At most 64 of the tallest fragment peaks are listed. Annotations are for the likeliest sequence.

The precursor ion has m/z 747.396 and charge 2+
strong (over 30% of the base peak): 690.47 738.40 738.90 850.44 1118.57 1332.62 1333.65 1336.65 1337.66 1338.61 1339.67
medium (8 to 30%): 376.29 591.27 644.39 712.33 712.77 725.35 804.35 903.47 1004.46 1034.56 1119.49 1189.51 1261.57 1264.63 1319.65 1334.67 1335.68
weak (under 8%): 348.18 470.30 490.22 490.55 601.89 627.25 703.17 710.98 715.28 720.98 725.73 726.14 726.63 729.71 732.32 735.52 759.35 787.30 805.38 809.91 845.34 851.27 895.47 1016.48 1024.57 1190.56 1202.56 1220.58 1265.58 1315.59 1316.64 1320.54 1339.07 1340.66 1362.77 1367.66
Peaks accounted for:
y5: 644.39
y6 +C[Carbamidomethyl]: 804.35
y7 +V: 903.47
y8 +T: 1004.46
y9 +N: 1118.57
b1 +[TMTpro]-A: 376.29
b2 +N: 490.22
b3 +T: 591.27
b4 +V: 690.47
b5 +C[Carbamidomethyl]: 850.44
b7 +PS: 1034.56
b8 +W: 1220.58
b9 +V: 1319.65
y5-NH3: 627.25
y6-NH3: 787.30
b7-H2O: 1016.48
b8-H2O: 1202.56
a1: 348.18
precursor-H2O++: 738.40
y6 isotope: 805.38
b5 isotope: 851.27
y9 isotope: 1119.49
b9 isotope: 1320.54
Best match: [TMTpro]-ANTVC[Carbamidomethyl]PSWVR
Match probability: 0.99
Modified residues: a TMTpro tag on the N-terminus and carbamidomethylation on C5 | Calculated mass: 1492.7781 Da | Bond coverage: 8 of 9 | Protein's organism: Streptomyces formicae | Observed mass: 1492.777 Da

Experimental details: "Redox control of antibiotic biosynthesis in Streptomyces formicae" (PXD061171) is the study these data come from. Taxonomy: Streptomyces formicae. Recorded for this sample: material: whole-cell biomass; medium: SFM agar; time: 5 days growth. Proteolysis: trypsin. Instrument and fragmentation method: Orbitrap Eclipse, CID. Fragments were measured at unit resolution, so match them within 0.5 m/z.